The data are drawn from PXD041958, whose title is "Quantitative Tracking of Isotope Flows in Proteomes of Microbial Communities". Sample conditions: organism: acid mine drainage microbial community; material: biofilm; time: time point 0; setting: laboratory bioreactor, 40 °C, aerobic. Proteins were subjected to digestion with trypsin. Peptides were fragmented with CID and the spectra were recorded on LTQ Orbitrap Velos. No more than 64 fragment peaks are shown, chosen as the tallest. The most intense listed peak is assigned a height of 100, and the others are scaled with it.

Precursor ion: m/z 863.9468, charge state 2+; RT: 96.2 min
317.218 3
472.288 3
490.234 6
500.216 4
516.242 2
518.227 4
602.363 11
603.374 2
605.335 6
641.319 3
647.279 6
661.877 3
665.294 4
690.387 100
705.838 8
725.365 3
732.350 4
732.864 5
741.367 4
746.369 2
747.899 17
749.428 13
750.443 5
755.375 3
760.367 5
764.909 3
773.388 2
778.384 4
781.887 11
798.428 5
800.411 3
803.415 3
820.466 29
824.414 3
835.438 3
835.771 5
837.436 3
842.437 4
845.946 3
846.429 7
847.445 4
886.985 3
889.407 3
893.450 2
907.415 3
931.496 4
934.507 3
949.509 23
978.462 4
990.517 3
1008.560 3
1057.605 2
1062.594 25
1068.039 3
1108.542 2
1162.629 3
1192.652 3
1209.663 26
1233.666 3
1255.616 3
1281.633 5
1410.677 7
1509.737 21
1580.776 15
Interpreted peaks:
317.218 → y3 +VAK
602.363 → y5 +RE
749.428 → y6 +F
820.466 → y7 +A
949.509 → y8 +E
1062.594 → y9 +L
1209.663 → y10 +F
605.335 → y10 2+
661.877 → y11 2+ +L
690.387 → y12 2+ +G
747.899 → y13 2+ +D
798.428 → y14 2+ +T
518.227 → b5
665.294 → b6 +F
778.384 → b7 +L
907.415 → b8 +E
978.462 → b9 +A
1281.633 → b11 +FR
641.319 → b11 2+
1410.677 → b12 +E
705.838 → b12 2+
1509.737 → b13 +V
755.375 → b13 2+
1580.776 → b14 +A
931.496 → y8-H2O
500.216 → b5-H2O
647.279 → b6-H2O
760.367 → b7-H2O
889.407 → b8-H2O
746.369 → b13-H2O 2+
781.887 → b14-H2O 2+
490.234 → a5
Interpretation: MTDGLFLEAFREVAK, probability 99%
Precursor error: +1.8 ppm
Bonds covered: 14 of 14